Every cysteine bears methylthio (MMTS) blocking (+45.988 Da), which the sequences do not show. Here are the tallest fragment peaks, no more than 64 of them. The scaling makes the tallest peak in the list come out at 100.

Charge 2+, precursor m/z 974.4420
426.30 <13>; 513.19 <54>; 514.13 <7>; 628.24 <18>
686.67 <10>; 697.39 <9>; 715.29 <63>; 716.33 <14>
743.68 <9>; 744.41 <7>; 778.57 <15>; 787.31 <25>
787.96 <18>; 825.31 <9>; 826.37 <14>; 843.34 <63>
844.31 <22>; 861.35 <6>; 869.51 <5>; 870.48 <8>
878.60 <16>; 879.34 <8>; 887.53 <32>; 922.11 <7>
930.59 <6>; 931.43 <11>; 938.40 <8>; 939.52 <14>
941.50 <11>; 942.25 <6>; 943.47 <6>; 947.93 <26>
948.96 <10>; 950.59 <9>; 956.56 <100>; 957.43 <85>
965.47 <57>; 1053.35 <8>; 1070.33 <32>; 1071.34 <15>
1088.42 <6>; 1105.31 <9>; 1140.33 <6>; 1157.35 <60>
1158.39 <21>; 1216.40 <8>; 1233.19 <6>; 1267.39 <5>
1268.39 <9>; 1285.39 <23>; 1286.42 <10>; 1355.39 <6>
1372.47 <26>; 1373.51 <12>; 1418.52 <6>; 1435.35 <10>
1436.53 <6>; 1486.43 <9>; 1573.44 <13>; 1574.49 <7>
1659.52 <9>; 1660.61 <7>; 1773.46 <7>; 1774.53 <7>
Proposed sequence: SSSLSNSQSNLQSDSHNR
Confidence: very high, 99%
Precursor error: +0.8 ppm | Organism: Bemisia tabaci | Measured neutral mass: 1946.869 Da | Stretches of unproven order: S1-L4, N17-R18
Fragment annotation:
426.30 → y3
513.19 → y4
514.13 → y4 isotope
628.24 → y5
686.67 → y12^2+
697.39 → y6-H2O
715.29 → y6
716.33 → y6 isotope
743.68 → y13^2+
787.31 → y14^2+
825.31 → y7-H2O
826.37 → y7-NH3
843.34 → y7
844.31 → y7 isotope
861.35 → b9-NH3
887.53 → y16^2+ or b17^2+
922.11 → y17-H2O^2+
938.40 → y8-H2O
939.52 → y8-NH3
956.56 → y8
965.47 → prec-H2O^2+
1053.35 → y9-NH3
1070.33 → y9
1071.34 → y9 isotope
1088.42 → b11-NH3
1105.31 → b11
1140.33 → y10-NH3
1157.35 → y10
1158.39 → y10 isotope
1216.40 → b12-NH3
1267.39 → y11-H2O
1285.39 → y11
1286.42 → y11 isotope
1372.47 → y12
1373.51 → y12 isotope
1418.52 → b14-NH3
1435.35 → b14
1436.53 → b14 isotope
1486.43 → y13
1573.44 → y14
1574.49 → y14 isotope
1659.52 → b16
1660.61 → b16 isotope

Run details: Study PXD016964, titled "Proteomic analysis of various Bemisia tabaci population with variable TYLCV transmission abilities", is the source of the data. The origin of the sample is Bemisia tabaci. Experimental condition: material: whole adult insects; medium: cotton seedlings. Proteolysis: trypsin. The peptides were measured on LTQ Orbitrap Velos. MS2 resolution: low (0.5 m/z tolerance).